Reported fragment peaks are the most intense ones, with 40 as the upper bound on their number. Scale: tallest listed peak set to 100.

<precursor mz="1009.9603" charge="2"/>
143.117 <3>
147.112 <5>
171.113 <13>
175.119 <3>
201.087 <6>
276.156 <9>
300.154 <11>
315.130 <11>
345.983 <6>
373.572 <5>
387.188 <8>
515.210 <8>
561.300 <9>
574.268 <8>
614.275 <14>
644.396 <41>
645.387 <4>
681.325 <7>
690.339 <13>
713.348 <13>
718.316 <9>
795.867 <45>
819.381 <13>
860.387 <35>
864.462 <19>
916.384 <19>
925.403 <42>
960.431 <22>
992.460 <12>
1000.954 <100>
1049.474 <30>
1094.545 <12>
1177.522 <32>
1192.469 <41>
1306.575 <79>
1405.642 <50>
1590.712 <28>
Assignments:
147.112: y1
276.156: y2
561.300: y4
690.339: y5
819.381: y6
1049.474: y8
1177.522: y9
1306.575: y10
1405.642: y11
1590.712: y13
795.867: y13++
860.387: y14++
960.431: y16++
171.113: b2
300.154: b3
614.275: b6
713.348: b7
387.188: y3-H2O
916.384: y15-NH3++
143.117: a2
1000.954: parent-H2O++
201.087: AE internal
315.130: EGQ internal
Best match: VAEEGQVEQTEEEREEK (99%)
Mods: none
Error: -0.8 ppm
Explained intensity: 72%
Backbone bonds with an ion: 13 of 16

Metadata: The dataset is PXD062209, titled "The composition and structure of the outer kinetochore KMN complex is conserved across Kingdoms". Sampled organism(s): Arabidopsis thaliana. Recorded for this sample: material: cell suspension culture; extract: GSrhino affinity purification, on-bead digest. The sample was digested using trypsin. The mass spectrometer was Q Exactive.